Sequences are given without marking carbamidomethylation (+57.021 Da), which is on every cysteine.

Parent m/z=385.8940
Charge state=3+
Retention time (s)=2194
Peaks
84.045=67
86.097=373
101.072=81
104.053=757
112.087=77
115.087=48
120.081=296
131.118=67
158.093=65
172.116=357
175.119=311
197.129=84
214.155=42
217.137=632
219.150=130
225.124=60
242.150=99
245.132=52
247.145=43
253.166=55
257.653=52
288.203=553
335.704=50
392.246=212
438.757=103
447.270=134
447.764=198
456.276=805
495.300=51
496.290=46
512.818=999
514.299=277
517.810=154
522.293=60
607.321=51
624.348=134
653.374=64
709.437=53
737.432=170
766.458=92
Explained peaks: 175.119 [y1]; 288.203 [y2]; 514.299 [y4]; 257.653 [y4++]; 335.704 [y5++]; 392.246 [y6++]; 456.276 [y7++]; 512.818 [y8++]; 245.132 [b2]; 158.093 [y1-NH3]; 496.290 [y4-H2O]; 653.374 [y5-NH3]; 766.458 [y6-NH3]; 447.270 [y7-H2O++]; 447.764 [y7-NH3++]; 217.137 [a2]; 214.155 [internal LQ-CO]; 242.150 [internal LQ]; 84.045 [imm E-H2O]; 86.097 [imm L/I]; 101.072 [imm Q]; 104.053 [imm M]; 112.087 [imm R-NH3]
Suggested sequence: MLQLRPELR (0.99)
Modified residues: none; Elemental formula: C50H90N16O13S; Calculated mass: 1154.6594 Da; Mass error: +0.7 ppm; Backbone bonds with an ion: 7 of 8; Protein: Negative regulator of the PHO system (FUG_LOCUS541842, A0A2H3HR99); Position in protein: 272-280; Species: Gibberella zeae

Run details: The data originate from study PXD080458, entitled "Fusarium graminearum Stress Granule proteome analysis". Organism: Fusarium graminearum. Conditions of this sample: extract: stress granule-enriched fraction. The digest was prepared with trypsin. Tandem mass spectra were obtained on Q Exactive.